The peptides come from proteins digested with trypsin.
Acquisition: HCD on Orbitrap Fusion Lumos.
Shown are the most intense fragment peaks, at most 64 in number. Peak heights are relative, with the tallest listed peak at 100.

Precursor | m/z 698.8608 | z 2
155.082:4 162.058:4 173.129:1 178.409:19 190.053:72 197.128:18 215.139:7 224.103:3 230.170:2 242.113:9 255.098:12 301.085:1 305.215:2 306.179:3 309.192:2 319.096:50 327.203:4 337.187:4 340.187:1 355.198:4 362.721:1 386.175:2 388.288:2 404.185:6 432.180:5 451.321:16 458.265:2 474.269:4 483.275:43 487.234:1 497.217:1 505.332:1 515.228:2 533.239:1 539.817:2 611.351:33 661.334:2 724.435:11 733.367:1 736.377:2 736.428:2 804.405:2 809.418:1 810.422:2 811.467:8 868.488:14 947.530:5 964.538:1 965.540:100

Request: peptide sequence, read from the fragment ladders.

Precursor: m/z 698.8608; charge: 2+; neutral mass: 1395.707 Da.

The y series is read from the C-terminus and starts from water plus a proton (19.018):
y1 451.321: +432.303 = K(+304.21)
y2 611.351: +160.030 = C(+57.02)
y3 724.435: +113.084 = L/I
y4 811.467: +87.032 = S
y5 868.488: +57.021 = G
y6 965.540: +97.052 = P
Last y -> MH+ (whole peptide): 431.17 = an unresolved gap

b fragments, read from the N-terminus, starting with one proton (1.007):
b1 190.053: +189.046 = M(+15.99) with the terminal +42.01
b2 319.096: +129.043 = E
b3 432.180: +113.084 = L/I

The matched sequence, [Acetyl]-M[Oxidation]EIPGSLC[Carbamidomethyl]K[TMTpro], has a theoretical mass of 1395.706 Da. Note that the steps do not separate L from I.

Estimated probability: 99%
Peak labels:
451.321: y1
611.351: y2
724.435: y3
811.467: y4
868.488: y5
965.540: y6
483.275: y6²⁺
539.817: y7²⁺
190.053: b1
319.096: b2
432.180: b3
947.530: y6-H2O
474.269: y6-H2O²⁺
255.098: b2-CH4SO
301.085: b2-H2O
162.058: a1
404.185: a3
155.082: internal-PG
224.103: internal-PGS-H2O
242.113: internal-PGS
340.187: internal-EIP
355.198: internal-IPGS
515.228: internal-PGSLC[Carbamidomethyl]
305.215: tag ion